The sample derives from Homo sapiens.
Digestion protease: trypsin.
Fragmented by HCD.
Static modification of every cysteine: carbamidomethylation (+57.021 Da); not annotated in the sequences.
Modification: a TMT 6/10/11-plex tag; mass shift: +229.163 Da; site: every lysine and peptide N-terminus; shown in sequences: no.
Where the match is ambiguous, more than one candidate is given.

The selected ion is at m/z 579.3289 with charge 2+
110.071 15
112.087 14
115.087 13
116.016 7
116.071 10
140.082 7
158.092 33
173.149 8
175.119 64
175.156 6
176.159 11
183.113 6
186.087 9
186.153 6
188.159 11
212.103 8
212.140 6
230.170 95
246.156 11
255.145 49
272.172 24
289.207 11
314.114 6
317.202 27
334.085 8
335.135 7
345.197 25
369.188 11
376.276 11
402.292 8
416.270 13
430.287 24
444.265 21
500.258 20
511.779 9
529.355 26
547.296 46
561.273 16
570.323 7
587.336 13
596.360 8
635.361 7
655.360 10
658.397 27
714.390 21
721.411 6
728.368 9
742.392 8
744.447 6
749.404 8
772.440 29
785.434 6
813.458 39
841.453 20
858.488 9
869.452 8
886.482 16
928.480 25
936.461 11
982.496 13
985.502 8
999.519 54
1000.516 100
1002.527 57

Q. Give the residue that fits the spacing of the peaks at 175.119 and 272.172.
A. The observed gap, 97.053, agrees with the residue mass of proline (P), 97.053.

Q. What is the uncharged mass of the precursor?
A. In daltons, 1156.643, from (m/z − 1.00728) × 2.

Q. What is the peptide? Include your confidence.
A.
- SLVENNPR	near certain

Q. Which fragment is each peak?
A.
- 112.09: imm. R-NH3
- 158.09: y1-NH3
- 175.12: y1
- 230.17: cleaved tag
- 255.15: y2-NH3
- 272.17: y2
- 289.21: a1
- 317.20: b1
- 369.19: y3-NH3
- 402.29: a2
- 430.29: b2
- 500.26: y4
- 529.36: b3
- 570.32: precursor-H2O²⁺
- 658.40: b4
- 728.37: y6
- 744.45: a5
- 772.44: b5
- 841.45: y7
- 858.49: a6
- 869.45: b6-NH3
- 886.48: b6

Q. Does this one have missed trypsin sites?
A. Missed sites: 0.